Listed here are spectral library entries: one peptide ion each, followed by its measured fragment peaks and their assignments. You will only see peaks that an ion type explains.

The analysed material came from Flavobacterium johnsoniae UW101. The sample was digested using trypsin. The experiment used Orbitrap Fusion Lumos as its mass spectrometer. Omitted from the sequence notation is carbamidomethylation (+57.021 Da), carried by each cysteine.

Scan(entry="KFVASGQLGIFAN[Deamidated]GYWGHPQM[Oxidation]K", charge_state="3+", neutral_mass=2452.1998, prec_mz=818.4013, peaks=[(159.0904, 0.23, "Imm-W"), (186.0863, 0.08, "internal GQ"), (226.1172, 0.23, "internal PQ"), (230.1485, 0.11, "y2-CH4SO"), (258.1583, 0.08, "b2-H2O"), (273.1176, 0.14, "internal SGQ"), (276.1688, 0.08, "b2"), (294.1465, 0.24, "y2"), (318.1795, 0.09, "internal FVA"), (344.1538, 0.09, "internal ASGQ"), (357.2266, 0.13, "b3-H2O"), (358.2077, 0.08, "b3-NH3"), (373.1520, 0.14, "internal PQM[Oxidation]"), (375.2369, 0.14, "b3"), (381.1646, 0.08, "internal WGH"), (404.1930, 0.07, "y3-H2O"), (446.2735, 0.17, "b4"), (455.2587, 1.00, "y4-CH4SO"), (501.2463, 0.08, "y4-H2O"), (519.2565, 0.99, "y4"), (533.3051, 0.08, "b5"), (590.3271, 0.08, "b6"), (592.3157, 0.09, "y5-CH4SO"), (649.3376, 0.26, "y6-CH4SO"), (656.3152, 0.08, "y5"), (701.3611, 0.08, "b7-NH3"), (713.3353, 0.25, "y6"), (718.3833, 0.56, "b7"), (831.4670, 0.13, "b8"), (835.4167, 0.26, "y7-CH4SO"), (870.4766, 0.10, "b9-H2O"), (871.4697, 0.13, "b9-NH3"), (888.4872, 0.92, "b9"), (899.4132, 0.19, "y7"), (973.5757, 0.13, "a10"), (998.4761, 0.07, "y8-CH4SO"), (1001.5709, 0.58, "b10"), (1055.4977, 0.27, "y9-CH4SO"), (1119.4949, 0.24, "y9"), (1170.5239, 0.50, "y10-CH4SO"), (1234.5216, 0.26, "y10"), (1241.5585, 0.30, "y11-CH4SO"), (1305.5555, 0.20, "y11"), (1388.6281, 0.19, "y12-CH4SO"), (1452.6237, 0.11, "y12"), (1558.7328, 0.08, "y14-CH4SO")])
Confidence: 0.99

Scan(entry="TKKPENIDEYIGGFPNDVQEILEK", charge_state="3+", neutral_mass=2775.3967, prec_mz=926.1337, peaks=[(212.1018, 0.20, "internal PN"), (217.0807, 0.14, "internal DE-CO"), (227.1009, 0.11, "internal PE"), (228.1336, 0.14, "internal NI"), (230.1486, 0.16, "b2"), (245.0758, 0.24, "internal DE"), (258.1068, 0.11, "internal QE"), (258.1430, 0.10, "y2-H2O"), (276.1532, 0.13, "y2"), (327.1284, 0.55, "internal PND"), (341.1443, 0.23, "internal PEN"), (371.1901, 0.11, "internal QEI"), (389.2375, 0.21, "y3"), (408.1383, 0.14, "internal DEY"), (426.1967, 0.28, "internal PNDV"), (454.2277, 0.20, "internal PENI"), (472.2014, 0.13, "internal ENID"), (502.3218, 0.17, "y4"), (528.2698, 0.13, "b9++"), (554.2548, 0.11, "internal PNDVQ"), (569.2538, 0.23, "internal PENID"), (592.8079, 0.32, "y10++"), (631.3624, 0.17, "y5"), (683.2971, 0.36, "internal PNDVQE"), (698.2928, 0.10, "internal PENIDE"), (742.3943, 0.15, "y6-NH3"), (759.4185, 0.17, "y6"), (858.4891, 0.22, "y7"), (973.5164, 0.16, "y8"), (1038.5067, 0.11, "b9-NH3"), (1055.5303, 0.21, "b9"), (1087.5566, 0.30, "y9"), (1184.6072, 1.00, "y10"), (1201.5707, 0.11, "b10-NH3"), (1218.5884, 0.28, "b10"), (1388.6874, 0.12, "b12"), (1445.7139, 0.35, "b13"), (1592.7864, 0.10, "b14")])
Confidence: 0.99